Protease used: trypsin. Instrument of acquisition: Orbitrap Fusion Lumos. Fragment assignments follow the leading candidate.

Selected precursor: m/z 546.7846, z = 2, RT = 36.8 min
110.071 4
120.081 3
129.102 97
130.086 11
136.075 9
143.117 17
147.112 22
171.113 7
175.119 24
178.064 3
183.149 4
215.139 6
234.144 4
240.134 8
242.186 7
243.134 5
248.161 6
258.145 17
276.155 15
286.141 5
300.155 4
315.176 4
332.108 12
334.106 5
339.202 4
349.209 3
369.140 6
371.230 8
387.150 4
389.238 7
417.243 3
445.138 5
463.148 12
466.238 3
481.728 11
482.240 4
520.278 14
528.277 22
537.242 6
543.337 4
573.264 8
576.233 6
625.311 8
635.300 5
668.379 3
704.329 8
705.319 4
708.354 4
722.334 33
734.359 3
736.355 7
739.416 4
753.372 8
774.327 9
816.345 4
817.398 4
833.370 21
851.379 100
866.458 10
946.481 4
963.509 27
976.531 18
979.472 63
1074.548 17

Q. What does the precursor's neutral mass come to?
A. Computed: 1091.555 Da. Method: (m/z − 1.00728) × 2.

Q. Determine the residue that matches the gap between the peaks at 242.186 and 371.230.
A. A difference of 129.044 is observed; it matches glutamate (E), residue mass 129.043.

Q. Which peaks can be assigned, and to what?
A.
- 147.11: y1+ +K
- 276.16: y2+ +E
- 389.24: y3+ +I
- 520.28: y4+ +M
- 635.30: y5+ +D
- 722.33: y6+ +S
- 851.38: y7+ +E
- 979.47: y8+ +K
- 242.19: b2+ +LK
- 371.23: b3+ +E
- 704.33: b6+ +SDM
- 817.40: b7+ +I
- 129.10: y1-H2O+
- 130.09: y1-NH3+
- 258.15: y2-H2O+
- 705.32: y6-NH3+
- 833.37: y7-H2O+
- 481.73: y8-NH3++
- 215.14: internal-IE-CO
- 243.13: internal-IE
- 332.11: internal-ESD
- 334.11: internal-SDM
- 463.15: internal-ESDM

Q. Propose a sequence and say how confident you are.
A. LKESDMIEK
Probability correct: 99%

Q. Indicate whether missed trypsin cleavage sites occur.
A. Total missed: 1 (after K2).

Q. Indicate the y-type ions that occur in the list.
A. y1, y2, y3, y4, y5, y6, y7 and y8.

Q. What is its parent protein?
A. Nitrilase and fragile histidine triad fusion protein NitFhit (g.22834, A0A1B6F7C5, Cuerna arida), residues 166 to 174.